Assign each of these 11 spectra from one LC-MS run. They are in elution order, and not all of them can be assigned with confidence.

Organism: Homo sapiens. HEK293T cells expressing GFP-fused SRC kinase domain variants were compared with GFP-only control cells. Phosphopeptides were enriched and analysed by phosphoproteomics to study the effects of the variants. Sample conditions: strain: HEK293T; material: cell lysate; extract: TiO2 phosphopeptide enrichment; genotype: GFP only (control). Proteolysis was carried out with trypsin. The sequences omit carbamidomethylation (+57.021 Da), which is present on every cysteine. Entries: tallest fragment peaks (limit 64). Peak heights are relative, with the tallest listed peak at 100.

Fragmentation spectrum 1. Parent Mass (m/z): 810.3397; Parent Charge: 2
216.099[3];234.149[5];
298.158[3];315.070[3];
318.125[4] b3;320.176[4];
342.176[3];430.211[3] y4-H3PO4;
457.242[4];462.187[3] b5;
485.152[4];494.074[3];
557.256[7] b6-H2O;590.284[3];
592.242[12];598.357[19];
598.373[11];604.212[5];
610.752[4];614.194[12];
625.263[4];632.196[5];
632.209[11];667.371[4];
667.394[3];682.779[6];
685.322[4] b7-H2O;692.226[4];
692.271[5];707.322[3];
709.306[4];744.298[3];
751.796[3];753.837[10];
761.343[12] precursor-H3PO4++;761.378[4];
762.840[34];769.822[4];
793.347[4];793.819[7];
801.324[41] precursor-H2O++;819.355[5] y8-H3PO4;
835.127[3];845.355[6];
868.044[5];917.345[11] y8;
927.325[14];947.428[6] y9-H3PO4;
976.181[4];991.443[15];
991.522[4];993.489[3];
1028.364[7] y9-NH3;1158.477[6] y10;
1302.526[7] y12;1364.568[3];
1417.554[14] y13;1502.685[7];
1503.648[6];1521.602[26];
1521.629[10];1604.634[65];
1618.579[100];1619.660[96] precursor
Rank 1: TTDGSLQNTSSEGS(ph)R
Chance of being right: 0.50
Lower-ranked matches: TTDGSLQNTSS(ph)EGSR (confidence 0.20); TTDGSLQNTS(ph)SEGSR (confidence 0.15); TTDGSLQNT(ph)SSEGSR (confidence 0.05)
Localization is not certain.

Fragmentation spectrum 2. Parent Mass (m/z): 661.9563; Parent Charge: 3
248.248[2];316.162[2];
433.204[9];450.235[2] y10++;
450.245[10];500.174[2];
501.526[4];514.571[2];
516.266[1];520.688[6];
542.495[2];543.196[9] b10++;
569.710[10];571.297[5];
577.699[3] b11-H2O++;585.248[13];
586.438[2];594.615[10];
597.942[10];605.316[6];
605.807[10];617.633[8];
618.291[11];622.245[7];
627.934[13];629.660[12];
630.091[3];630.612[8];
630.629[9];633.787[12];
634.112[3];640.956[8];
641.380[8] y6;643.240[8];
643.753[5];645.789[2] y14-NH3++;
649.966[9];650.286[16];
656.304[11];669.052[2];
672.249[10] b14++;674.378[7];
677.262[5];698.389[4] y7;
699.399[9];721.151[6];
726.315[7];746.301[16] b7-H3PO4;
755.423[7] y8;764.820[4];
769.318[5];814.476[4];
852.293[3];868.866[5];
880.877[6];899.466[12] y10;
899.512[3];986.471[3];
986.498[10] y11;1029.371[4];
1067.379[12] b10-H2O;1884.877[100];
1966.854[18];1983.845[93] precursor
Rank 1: SHHAPM(ox)S(ph)PGSSGGGGQPLAR
Chance of being right: 0.65
Lower-ranked matches: S(ph)HHAPM(ox)SPGSSGGGGQPLAR (confidence 0.25)
Localization is not certain.

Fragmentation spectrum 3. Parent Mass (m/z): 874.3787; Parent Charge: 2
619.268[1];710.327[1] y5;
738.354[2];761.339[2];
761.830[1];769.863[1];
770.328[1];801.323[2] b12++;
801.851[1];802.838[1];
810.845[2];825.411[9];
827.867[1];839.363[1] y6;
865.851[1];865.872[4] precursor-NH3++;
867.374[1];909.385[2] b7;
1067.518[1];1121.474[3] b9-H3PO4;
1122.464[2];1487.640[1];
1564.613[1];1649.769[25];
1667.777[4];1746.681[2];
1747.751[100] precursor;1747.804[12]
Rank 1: NYCSLRDET(ph)PERK
Chance of being right: 0.90
Lower-ranked matches: none
Explained intensity: 60%; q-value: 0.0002; Order not fixed by the main ion series: N1-D7, T9-R12

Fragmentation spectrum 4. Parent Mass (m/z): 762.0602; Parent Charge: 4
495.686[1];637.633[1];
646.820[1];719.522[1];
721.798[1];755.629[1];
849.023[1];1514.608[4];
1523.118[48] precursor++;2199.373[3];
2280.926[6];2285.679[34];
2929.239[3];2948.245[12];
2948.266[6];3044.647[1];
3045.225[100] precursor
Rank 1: EEENKDDEEKPKIEDVGSDEEDDS(ph)GK
Chance of being right: 0.40
Lower-ranked matches: EEENKDDEEKPKIEDVGS(ph)DEEDDSGK (confidence 0.20)
Localization is not certain.

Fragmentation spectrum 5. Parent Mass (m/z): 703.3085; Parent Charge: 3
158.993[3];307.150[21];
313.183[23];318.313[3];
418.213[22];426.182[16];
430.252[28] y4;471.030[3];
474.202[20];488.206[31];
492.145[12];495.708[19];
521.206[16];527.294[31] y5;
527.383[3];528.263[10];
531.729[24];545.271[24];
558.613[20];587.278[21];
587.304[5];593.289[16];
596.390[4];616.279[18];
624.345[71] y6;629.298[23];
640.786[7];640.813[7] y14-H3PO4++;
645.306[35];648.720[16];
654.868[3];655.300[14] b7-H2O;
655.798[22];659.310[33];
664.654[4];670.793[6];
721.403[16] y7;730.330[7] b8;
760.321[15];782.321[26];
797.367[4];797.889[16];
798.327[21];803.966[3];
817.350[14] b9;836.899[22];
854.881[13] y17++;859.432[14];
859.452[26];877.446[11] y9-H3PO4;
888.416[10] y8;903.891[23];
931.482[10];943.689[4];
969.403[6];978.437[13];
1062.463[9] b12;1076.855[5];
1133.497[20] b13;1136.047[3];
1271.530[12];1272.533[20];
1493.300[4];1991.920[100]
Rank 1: AGSSPCLGSSSAASS(ph)PPPPASR
Chance of being right: 0.90
Lower-ranked matches: none
Explained intensity: 23%; Order not fixed by the main ion series: A1-P5, C6-G8, S10-A12, P19-R22

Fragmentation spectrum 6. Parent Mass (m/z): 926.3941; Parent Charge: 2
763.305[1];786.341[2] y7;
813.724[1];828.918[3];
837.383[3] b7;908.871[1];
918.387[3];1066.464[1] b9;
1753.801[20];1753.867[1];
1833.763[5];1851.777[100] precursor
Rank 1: VELKS(ph)EANDAVNSS(ph)TK
Chance of being right: 0.25
Lower-ranked matches: VELKS(ph)EANDAVNS(ph)STK (confidence 0.25); VELKS(ph)EANDAVNSST(ph)K (confidence 0.10)
Localization is not certain.

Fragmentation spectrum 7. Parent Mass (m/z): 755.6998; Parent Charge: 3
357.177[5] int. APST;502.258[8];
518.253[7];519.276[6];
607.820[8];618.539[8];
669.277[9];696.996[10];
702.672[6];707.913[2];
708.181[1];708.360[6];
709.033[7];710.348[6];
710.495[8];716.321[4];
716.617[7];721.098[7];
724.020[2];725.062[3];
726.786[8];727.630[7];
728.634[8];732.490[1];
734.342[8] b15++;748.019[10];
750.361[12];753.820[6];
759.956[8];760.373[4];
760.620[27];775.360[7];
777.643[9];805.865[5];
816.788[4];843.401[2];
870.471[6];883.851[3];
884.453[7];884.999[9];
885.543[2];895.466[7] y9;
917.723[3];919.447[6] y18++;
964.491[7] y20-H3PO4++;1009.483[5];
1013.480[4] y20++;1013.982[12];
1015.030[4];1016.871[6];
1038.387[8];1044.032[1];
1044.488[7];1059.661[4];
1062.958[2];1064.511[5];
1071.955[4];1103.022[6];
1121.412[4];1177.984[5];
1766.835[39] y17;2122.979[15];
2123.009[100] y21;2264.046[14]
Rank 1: AAPSTAPAEAT(ph)PPKPGEAEAPPK
Chance of being right: 0.90
Lower-ranked matches: none
Explained intensity: 33%; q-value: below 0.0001; Order not fixed by the main ion series: S4-T5, P7-K14, G16-K23

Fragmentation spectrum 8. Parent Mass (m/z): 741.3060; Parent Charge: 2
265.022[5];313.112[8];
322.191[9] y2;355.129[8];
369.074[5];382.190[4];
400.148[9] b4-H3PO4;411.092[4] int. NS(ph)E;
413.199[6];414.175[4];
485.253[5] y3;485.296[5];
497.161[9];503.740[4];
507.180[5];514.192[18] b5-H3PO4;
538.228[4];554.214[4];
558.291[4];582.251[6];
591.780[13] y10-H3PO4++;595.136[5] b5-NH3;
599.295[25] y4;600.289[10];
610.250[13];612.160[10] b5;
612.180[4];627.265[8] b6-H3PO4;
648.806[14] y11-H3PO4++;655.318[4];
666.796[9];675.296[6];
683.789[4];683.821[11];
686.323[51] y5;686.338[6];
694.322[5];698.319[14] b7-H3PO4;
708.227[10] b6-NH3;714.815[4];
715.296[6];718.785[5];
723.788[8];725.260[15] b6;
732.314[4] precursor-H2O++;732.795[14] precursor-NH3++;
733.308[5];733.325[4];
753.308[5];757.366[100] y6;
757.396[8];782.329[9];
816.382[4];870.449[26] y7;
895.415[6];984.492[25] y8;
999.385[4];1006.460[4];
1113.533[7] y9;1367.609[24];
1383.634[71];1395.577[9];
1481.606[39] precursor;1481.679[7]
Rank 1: SNS(ph)ENIASNYFR
Chance of being right: 0.90
Lower-ranked matches: S(ph)NSENIASNYFR (confidence 0.10)
Localization is not certain.
Explained intensity: 56%; Order not fixed by the main ion series: S1-S3, F11-R12

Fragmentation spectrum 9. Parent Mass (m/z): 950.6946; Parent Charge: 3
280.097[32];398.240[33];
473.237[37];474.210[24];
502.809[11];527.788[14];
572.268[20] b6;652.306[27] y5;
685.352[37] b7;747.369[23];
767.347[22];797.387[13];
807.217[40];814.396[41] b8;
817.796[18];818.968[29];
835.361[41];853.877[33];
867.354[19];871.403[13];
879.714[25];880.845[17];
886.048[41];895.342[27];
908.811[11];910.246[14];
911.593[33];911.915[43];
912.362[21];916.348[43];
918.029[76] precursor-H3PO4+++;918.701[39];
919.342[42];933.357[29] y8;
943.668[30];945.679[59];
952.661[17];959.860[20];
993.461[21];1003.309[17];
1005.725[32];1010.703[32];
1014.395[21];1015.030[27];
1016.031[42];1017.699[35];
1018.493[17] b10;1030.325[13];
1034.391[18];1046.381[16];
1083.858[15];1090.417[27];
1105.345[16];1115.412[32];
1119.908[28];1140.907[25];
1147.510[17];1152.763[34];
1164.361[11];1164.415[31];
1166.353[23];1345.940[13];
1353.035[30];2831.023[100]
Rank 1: GQDTVAIEGFTDEEDT(ph)ES(ph)GGEGQYR
Chance of being right: 0.80
Lower-ranked matches: GQDTVAIEGFT(ph)DEEDTES(ph)GGEGQYR (confidence 0.10)
Localization is not certain.

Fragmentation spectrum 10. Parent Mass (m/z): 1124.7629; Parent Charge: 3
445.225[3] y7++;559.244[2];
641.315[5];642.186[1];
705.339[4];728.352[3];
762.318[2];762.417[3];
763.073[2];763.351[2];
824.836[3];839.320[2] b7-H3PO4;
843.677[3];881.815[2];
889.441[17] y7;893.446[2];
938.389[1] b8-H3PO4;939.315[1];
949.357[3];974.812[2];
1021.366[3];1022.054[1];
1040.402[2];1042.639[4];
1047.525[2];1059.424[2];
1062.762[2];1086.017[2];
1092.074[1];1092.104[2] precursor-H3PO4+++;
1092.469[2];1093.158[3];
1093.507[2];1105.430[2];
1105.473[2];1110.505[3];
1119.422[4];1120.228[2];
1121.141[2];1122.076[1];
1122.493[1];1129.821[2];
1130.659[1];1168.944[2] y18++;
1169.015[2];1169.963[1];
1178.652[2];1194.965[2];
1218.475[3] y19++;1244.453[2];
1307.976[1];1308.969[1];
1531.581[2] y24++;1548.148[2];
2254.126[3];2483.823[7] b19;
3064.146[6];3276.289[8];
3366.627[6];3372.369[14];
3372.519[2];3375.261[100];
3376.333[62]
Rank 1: YFDTNS(ph)EVEEESEEDEDY(ph)IPSEDWKK
Chance of being right: 0.20
Lower-ranked matches: YFDTNS(ph)EVEEES(ph)EEDEDYIPSEDWKK (confidence 0.15); YFDT(ph)NSEVEEESEEDEDY(ph)IPSEDWKK (confidence 0.10); YFDT(ph)NSEVEEES(ph)EEDEDYIPSEDWKK (confidence 0.10)
Localization is not certain.

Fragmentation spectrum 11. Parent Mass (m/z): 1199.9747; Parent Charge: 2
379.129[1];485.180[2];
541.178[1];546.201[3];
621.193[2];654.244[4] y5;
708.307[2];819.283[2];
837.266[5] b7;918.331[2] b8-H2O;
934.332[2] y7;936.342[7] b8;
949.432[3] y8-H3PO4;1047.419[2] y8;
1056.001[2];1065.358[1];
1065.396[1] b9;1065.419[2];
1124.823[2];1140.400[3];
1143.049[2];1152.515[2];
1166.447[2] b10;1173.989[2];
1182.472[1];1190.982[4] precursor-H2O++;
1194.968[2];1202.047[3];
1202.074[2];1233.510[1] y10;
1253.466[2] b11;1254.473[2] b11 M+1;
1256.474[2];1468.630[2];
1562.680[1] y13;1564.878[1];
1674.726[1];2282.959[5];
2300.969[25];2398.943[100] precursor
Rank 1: ECSEAMEVETSVIS(ph)IDS(ph)PQK
Chance of being right: 0.90
Lower-ranked matches: none
Explained intensity: 65%; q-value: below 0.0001; Order not fixed by the main ion series: E1-E7, S14-I15, D16-K20